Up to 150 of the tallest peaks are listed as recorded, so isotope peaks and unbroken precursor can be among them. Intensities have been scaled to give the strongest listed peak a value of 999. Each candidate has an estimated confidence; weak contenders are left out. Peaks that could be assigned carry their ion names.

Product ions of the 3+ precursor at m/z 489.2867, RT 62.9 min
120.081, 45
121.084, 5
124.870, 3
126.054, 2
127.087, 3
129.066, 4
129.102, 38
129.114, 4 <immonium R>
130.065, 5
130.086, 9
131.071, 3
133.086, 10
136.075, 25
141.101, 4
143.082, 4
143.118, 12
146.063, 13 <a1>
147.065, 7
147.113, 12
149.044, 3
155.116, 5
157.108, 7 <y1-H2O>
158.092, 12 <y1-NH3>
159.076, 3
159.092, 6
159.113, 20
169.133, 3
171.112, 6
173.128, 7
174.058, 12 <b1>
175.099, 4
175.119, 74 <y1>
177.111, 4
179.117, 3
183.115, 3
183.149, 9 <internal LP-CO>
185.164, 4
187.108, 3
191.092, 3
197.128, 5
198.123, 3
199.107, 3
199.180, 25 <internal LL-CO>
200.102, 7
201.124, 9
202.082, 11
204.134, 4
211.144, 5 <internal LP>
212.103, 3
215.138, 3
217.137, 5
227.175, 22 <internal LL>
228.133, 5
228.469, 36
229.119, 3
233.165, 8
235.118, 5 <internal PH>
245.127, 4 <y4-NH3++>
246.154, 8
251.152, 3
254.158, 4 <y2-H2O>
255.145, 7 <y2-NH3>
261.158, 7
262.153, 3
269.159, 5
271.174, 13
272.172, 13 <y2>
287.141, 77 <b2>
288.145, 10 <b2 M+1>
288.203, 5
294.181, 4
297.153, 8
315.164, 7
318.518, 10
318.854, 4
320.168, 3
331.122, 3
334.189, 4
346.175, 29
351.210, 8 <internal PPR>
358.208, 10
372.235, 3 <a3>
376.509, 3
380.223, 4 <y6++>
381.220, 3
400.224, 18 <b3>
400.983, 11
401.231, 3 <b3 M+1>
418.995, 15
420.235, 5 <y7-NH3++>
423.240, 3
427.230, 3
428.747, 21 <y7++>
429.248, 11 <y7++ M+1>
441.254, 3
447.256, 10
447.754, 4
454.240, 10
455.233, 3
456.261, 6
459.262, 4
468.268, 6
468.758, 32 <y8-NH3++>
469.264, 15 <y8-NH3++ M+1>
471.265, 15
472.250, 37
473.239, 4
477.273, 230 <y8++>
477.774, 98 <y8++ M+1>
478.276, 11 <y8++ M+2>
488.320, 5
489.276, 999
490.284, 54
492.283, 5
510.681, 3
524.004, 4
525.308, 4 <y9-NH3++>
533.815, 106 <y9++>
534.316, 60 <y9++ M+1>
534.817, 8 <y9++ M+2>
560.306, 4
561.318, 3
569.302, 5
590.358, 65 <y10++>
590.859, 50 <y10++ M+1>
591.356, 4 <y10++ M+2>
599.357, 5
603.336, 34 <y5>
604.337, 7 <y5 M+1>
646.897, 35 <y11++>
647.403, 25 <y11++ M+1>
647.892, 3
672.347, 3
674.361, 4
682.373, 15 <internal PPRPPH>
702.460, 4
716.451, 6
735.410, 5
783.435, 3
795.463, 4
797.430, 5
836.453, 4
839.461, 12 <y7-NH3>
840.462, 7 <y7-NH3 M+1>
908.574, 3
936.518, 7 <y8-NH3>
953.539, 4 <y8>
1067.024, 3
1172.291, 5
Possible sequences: {"[Acetyl]-MLLLPPRPPHPR": 0.99}
Mods: acetylation on the N-terminus
Formula: C68H112N20O14S
Calculated monoisotopic mass: 1464.8388 Da
Explained intensity: 40%
Species: Homo sapiens
Order taken from the database: P8-H10

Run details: Origin (species): Homo sapiens. Sample details: strain: HEK-293T; material: nuclear extract; extract: mNeonGreen-Trap immunoprecipitation. Enzymatic digestion was performed using trypsin. Fragmentation by HCD; spectra measured on Orbitrap Exploris 480.